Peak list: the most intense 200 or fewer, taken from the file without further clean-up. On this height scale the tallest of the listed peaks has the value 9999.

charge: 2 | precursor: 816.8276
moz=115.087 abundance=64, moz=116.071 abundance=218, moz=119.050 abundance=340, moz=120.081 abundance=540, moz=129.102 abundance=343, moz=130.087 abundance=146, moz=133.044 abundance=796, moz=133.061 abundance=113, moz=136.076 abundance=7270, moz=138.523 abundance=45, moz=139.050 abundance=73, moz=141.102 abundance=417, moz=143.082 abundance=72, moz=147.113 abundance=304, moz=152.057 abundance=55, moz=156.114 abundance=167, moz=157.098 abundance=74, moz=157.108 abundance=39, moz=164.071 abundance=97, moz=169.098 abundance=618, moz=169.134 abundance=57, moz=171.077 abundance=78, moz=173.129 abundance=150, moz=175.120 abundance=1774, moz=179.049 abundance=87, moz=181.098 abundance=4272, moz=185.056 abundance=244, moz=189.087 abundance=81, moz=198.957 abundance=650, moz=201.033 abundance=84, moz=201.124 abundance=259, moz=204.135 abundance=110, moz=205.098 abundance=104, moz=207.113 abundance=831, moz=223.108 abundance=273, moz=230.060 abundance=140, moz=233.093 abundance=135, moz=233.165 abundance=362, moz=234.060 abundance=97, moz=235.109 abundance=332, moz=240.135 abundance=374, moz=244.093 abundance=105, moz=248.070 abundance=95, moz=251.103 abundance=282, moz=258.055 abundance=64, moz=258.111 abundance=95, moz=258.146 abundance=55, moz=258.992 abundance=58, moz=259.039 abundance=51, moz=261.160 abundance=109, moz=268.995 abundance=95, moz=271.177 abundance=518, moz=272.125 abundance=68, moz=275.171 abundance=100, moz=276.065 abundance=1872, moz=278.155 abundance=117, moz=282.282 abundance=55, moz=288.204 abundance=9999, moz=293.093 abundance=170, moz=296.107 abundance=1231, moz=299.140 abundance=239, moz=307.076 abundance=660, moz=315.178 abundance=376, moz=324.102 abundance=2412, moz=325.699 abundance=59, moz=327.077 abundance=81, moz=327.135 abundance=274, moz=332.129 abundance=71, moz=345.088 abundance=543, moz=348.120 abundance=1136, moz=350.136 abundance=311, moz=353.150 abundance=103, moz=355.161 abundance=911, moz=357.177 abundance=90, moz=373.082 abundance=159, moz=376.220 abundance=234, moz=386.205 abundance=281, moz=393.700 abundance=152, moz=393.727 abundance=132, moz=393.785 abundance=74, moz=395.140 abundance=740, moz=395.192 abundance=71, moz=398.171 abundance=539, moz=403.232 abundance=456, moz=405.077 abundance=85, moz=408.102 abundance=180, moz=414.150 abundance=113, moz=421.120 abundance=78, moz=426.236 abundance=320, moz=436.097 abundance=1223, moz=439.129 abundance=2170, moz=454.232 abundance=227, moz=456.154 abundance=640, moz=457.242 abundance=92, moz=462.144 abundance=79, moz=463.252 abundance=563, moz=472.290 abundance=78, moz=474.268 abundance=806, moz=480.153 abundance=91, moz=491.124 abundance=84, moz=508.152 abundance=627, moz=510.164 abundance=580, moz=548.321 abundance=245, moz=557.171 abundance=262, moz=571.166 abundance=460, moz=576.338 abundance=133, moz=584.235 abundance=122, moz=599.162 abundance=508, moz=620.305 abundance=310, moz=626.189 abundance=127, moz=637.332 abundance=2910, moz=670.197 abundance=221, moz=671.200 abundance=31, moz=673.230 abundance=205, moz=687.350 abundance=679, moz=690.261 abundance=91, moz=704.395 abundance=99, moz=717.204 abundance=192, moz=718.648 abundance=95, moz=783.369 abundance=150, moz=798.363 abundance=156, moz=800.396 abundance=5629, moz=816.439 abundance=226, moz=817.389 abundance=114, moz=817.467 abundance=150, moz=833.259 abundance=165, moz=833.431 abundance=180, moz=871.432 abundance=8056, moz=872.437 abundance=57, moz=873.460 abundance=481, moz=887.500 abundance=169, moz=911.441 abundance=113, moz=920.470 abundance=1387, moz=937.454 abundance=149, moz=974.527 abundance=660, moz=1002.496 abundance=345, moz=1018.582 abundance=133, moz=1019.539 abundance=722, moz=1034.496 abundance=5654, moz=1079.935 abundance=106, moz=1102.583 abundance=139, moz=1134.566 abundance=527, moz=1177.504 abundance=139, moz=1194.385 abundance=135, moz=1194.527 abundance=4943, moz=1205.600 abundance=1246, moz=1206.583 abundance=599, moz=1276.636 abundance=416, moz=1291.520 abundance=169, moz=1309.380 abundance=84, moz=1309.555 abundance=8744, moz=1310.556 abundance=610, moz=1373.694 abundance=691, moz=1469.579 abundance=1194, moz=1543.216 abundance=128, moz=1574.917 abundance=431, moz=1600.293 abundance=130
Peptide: YC[+57.0215]DC[+57.0215]YAYYADLR
Confidence in the match: firm
Monoisotopic mass: 1631.6385 Da
Explained intensity: 69%
Bond coverage: 11 of 11
Precursor neutral mass: 1631.641 Da
Peak labels: imm(C(cam)) (133.044), imm(Y) (136.076), y1-H2O (157.108), y1 (175.120), internal YA-CO (207.113), internal YA (235.109), internal C[+57.0215]D-CO (248.070), y2-NH3 (271.177), internal C[+57.0215]D (276.065), y2 (288.204), a2 (296.107), internal YY-CO (299.140), b2 (324.102), internal YY (327.135), internal YAD (350.136), y3-NH3 (386.205), internal C[+57.0215]YA (395.140), internal YAY (398.171), y3 (403.232), b3-H2O (421.120), internal C[+57.0215]DC[+57.0215] (436.097), b3 (439.129), y4-NH3 (457.242), y4 (474.268), internal DC[+57.0215]YA (510.164), a4 (571.166), b4 (599.162), y5-NH3 (620.305), y5 (637.332), y6-NH3 (783.369), y6 (800.396), b6 (833.259), y7 (871.432), y7 isotope (872.437), y8 (1034.496), y9-NH3 (1177.504), y9 (1194.527), y10 (1309.555), y10 isotope (1310.556), y11 (1469.579)
Apparently also in the isolation window: IFPAADVSEQISTAGK, charge 2, m/z 817.43; its peaks: y1 (147.113), y2 (204.135), b2 (261.160), y3 (275.171), y4 (376.220), y5 (463.252), y6 (576.338), y7 (704.395), y9 (920.470), y10 (1019.539), y11 (1134.566), y12 (1205.600), y13 (1276.636), y14 (1373.694)

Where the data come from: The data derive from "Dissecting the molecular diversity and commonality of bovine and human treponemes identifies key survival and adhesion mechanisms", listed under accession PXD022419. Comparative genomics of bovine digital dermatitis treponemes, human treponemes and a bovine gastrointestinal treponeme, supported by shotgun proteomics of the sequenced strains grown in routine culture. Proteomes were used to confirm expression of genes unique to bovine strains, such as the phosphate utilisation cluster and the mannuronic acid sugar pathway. The proteins were cleaved with trypsin. Acquisition was done on Q Exactive.